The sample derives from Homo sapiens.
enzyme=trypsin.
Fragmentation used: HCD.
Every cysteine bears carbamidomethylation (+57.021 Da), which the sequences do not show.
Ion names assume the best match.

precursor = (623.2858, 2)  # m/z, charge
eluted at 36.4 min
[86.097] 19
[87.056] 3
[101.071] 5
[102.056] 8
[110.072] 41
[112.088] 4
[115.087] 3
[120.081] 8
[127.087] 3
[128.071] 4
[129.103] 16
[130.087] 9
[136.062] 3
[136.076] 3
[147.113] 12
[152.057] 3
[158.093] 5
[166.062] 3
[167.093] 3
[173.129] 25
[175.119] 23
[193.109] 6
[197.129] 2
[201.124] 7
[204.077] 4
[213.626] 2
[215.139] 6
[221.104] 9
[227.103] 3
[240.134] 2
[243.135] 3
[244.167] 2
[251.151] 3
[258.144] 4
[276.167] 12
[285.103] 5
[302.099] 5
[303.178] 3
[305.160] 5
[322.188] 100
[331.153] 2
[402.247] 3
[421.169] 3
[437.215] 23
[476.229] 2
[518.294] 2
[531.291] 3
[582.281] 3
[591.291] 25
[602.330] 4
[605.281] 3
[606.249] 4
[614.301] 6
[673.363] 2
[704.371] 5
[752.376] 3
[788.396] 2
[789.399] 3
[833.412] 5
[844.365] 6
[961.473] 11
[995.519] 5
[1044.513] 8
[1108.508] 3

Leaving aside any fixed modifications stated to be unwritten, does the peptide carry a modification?
Yes, report oxidation on M2.

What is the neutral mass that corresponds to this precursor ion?
By the relation M = (m/z − 1.00728) × 2, M is 1244.557 Da.

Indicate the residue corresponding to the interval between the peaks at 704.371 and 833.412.
Gap: 129.041 | Match: glutamate (E) | Residue mass: 129.043

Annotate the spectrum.
86.097 [immonium L/I], 101.071 [immonium Q], 102.056 [immonium E], 110.072 [immonium H], 112.088 [immonium R-NH3], 158.093 [y1-NH3], 175.119 [y1], 221.104 [b2-CH4SO], 276.167 [y2], 285.103 [b2], 518.294 [y4], 591.291 [precursor-CH4SO^2+], 704.371 [y5], 833.412 [y6], 961.473 [y7], 1044.513 [y8-CH4SO], 1108.508 [y8]

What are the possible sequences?
HM(+15.99)QEWLETR
Match confidence: very strong

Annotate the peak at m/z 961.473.
m/z 961.473 is identified as y7, representing the last 7 residues (QEWLETR), charge 1+.